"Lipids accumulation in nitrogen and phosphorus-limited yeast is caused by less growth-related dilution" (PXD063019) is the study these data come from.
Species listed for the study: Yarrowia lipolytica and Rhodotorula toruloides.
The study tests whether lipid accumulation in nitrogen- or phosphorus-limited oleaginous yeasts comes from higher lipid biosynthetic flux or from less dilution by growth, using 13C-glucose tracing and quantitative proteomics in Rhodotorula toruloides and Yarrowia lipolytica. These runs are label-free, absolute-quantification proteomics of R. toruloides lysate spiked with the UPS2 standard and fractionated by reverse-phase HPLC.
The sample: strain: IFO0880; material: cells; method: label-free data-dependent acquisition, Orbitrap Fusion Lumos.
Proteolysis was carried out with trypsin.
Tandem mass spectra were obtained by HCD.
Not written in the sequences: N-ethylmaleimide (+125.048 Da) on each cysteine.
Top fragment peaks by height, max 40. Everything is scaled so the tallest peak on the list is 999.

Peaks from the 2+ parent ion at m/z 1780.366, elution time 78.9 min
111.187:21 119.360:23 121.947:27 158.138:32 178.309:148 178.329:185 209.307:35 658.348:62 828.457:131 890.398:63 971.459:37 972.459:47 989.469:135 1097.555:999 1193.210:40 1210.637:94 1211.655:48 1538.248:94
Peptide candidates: {"ASQGAAPSGYVPNTNADGTYNVTLIPGDGIGPEISR": "toss-up"}
Measured neutral mass: 3558.717 Da
Fragment ions:
111.187 21 ?
119.360 23 ?
121.947 27 ?
158.138 32 ?
178.309 148 ?
178.329 185 ?
209.307 35 ?
658.348 62 y6
828.457 131 y8
890.398 63 b10
971.459 37 b11-H2O
972.459 47 ?
989.469 135 b11
1097.555 999 y11
1193.210 40 ?
1210.637 94 y12
1211.655 48 ?
1538.248 94 ?